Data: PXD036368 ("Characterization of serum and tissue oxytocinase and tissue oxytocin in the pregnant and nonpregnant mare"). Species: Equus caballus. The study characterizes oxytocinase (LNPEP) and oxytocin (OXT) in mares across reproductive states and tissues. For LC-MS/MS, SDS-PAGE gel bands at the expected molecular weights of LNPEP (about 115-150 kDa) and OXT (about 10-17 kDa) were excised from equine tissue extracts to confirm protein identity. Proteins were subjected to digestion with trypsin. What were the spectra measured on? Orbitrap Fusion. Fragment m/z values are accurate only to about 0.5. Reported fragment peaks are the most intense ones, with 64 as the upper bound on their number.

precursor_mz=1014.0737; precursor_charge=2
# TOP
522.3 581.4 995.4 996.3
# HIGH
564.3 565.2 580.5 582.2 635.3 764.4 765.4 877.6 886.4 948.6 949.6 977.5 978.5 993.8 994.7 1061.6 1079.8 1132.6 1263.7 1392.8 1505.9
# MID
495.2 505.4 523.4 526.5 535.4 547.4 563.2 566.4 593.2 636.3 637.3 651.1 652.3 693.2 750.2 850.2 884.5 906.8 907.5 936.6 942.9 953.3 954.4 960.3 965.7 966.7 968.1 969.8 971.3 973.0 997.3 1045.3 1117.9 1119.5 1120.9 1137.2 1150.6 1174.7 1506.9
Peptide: TLLGPEEILLAIEIPYSR (very high)
Modified residues: none | Elemental formula: C94H155N21O28 | Mass error: -1.1 ppm | Bond coverage: 7 of 17 | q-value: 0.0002 | Observed mass: 2026.133 Da | Order not shown by the fragments: T1-I8, P15-R18
Peak labels:
| m/z | ion |
|---|---|
| 522.3 | y4 |
| 523.4 | y4 13C |
| 635.3 | y5 |
| 764.4 | y6 |
| 877.6 | y7 |
| 948.6 | y8 |
| 949.6 | y8 13C |
| 1061.6 | y9 |
| 1079.8 | b10 |
| 1132.6 | b11-H2O |
| 1150.6 | b11 |
| 1174.7 | y10 |
| 1263.7 | b12 |
| 1392.8 | b13 |
| 1505.9 | b14 |
| 1506.9 | b14 13C |